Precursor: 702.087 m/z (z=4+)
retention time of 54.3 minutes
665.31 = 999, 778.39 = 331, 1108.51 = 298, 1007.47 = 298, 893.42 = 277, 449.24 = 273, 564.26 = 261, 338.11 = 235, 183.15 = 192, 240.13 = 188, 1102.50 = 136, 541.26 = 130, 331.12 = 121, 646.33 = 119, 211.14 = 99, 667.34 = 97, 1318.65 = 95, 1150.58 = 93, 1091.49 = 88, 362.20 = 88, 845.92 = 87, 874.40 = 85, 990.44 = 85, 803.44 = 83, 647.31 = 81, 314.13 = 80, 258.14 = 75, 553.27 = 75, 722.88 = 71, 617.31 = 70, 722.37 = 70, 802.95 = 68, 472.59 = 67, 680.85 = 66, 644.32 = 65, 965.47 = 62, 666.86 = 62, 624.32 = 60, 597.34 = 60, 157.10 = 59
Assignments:
  665.31 y6
  778.39 y7
  1108.51 y10
  1007.47 y9
  893.42 y8
  449.24 y4
  564.26 y5
  338.11 b3
  183.15 internal-LP-CO
  240.13 b3-H3PO4
  541.26 internal-PITND
  331.12 internal-TND
  211.14 internal-LP
  1318.65 y12
  1091.49 y10-NH3
  362.20 y3
  990.44 y9-NH3
  314.13 internal-PTD
  258.14 y2-NH3
  553.27 b6-H3PO4
  965.47 b18-H3PO4^2
  157.10 b2
Proposed sequence: VGT[+79.9663]PTDIHSEKELPITNDITDSSQK
Estimated probability: 0.85
Runners-up: VGTPTDIHS[+79.9663]EKELPITNDITDSSQK (prob. 0.10)
Same sequence; the site is what is uncertain.
Formula: C115H190N31O48P; Monoisotopic mass: 2804.3117 Da; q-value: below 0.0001; From protein: Ankyrin-2 (Ank2, Q8C8R3); Protein positions: 2230-2254; Precursor neutral mass: 2804.319 Da; Residues whose order the peaks leave open: V1-G2, P4-L13, P14-I15, S23-K25

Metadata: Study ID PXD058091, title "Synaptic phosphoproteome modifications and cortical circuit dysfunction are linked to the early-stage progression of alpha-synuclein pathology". The sample analysed here came from Mus musculus. The sample: strain: C57; material: sensorimotor cortex homogenate; treatment: monomeric alpha-synuclein (control); time: 3 months post-injection; extract: phosphopeptide enrichment (PolyMAC). Protein cleavage by trypsin. Acquired on Orbitrap Fusion Lumos with HCD.